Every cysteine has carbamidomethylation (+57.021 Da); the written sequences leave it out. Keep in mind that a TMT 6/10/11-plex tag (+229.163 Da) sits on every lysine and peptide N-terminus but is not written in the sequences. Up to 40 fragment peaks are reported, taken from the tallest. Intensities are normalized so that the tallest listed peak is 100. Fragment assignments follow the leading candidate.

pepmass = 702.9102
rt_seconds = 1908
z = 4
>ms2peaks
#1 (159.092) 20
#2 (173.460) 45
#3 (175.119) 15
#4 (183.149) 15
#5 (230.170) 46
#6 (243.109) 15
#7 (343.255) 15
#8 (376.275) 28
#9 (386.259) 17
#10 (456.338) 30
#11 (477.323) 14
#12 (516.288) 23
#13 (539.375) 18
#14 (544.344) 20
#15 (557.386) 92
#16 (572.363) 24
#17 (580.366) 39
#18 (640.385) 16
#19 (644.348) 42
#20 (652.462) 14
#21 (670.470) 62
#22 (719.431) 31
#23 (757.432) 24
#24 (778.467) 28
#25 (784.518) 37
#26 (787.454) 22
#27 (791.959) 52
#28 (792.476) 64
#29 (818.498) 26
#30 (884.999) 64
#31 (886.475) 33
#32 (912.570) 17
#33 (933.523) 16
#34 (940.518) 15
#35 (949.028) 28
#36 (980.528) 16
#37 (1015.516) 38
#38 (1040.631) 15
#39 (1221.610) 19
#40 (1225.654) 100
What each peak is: 175.12 is y(1); 516.29 is y(4); 644.35 is y(5); 757.43 is y(6); 886.48 is y(7); 1015.52 is y(8); 1225.65 is y(10); 791.96 is y(11) 2+; 885.00 is y(12) 2+; 949.03 is y(13) 2+; 343.26 is b(1); 456.34 is b(2); 557.39 is b(3); 670.47 is b(4); 784.52 is b(5); 912.57 is b(6); 1040.63 is b(7); 940.52 is y(13)-NH3 2+; 539.38 is b(3)-H2O; 652.46 is b(4)-H2O; 243.11 is NQ internal; 544.34 is WK internal; 159.09 is imm(W); 230.17 is cleaved tag
First choice: LITINQQWKPIEELQNVQR
Confidence: high, 99%
Calculated monoisotopic mass: 2807.6063 Da
Error: +1.9 ppm
Explained intensity: 67%
Bond coverage: 15 of 18
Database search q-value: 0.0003
Source protein: Normal mucosa of esophagus-specific gene 1 protein (NMES1, Q9C002)
Location: 62-80
Taxon: Homo sapiens
Order taken from the database: P10-I11, N16-Q18

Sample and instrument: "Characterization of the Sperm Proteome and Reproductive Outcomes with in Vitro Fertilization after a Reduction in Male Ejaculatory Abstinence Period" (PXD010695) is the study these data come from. Source organism: Homo sapiens. Experimental condition: material: sperm from semen; clinical group: normal. Peptides were produced with trypsin as the protease. Run on Orbitrap Fusion, fragmented with HCD.